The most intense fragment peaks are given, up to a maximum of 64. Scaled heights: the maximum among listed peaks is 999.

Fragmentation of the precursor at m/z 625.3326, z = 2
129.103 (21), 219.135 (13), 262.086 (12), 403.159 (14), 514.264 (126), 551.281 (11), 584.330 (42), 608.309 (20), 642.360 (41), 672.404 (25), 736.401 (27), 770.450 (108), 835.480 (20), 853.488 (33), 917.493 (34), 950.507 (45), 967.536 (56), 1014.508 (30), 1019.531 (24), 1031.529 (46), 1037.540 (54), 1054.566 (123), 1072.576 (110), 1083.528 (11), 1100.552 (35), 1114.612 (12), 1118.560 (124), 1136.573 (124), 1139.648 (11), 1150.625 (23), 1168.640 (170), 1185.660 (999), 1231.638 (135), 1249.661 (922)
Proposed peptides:
1. REIDKKM(ox)NSI (prob. 0.99)
Modifications: oxidation on M7
Calculated monoisotopic mass: 1248.6496 Da
Matched intensity: 49%
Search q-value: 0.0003
Protein match: Phosphatidylinositol 3-kinase regulatory subunit gamma (PIK3R3, Q92569)
Location: 289-298
Neutral mass: 1248.651 Da
Peak identities: 219.14 = y2; 608.31 = y5; 736.40 = y6; 514.26 = b4; 642.36 = b5; 770.45 = b6; 917.49 = b7; 1031.53 = b8; 1118.56 = b9; 672.40 = y6-CH4SO; 853.49 = b7-CH4SO; 967.54 = b8-CH4SO; 1014.51 = b8-NH3; 1054.57 = b9-CH4SO; 1100.55 = b9-H2O; 551.28 = b9-NH3++; 1249.66 = precursor

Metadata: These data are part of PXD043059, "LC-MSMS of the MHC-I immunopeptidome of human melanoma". Sample: Homo sapiens. The sample: extract: MHC class I immunoprecipitated peptides. Protease treatment was omitted before the peptides were measured. Instrument = orbitrap.